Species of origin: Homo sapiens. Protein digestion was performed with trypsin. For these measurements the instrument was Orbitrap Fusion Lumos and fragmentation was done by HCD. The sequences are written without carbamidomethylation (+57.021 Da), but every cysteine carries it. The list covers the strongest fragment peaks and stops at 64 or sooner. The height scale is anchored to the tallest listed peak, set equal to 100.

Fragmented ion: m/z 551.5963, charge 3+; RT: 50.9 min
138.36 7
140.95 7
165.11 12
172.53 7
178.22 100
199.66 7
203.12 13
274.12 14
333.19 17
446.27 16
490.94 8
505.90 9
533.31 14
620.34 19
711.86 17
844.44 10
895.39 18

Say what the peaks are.
333.19 (y3+ +TGR), 446.27 (y4+ +L), 533.31 (y5+ +S), 620.34 (y6+ +S), 895.39 (y8+ +DC), 274.12 (b2+ +LC)

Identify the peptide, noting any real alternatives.
LCELK(+114.04)DCSSLTGR (confidence 0.99)

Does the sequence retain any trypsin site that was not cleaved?
There are none.

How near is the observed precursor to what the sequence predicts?
Calc. m/z 551.5959, error +0.8 ppm.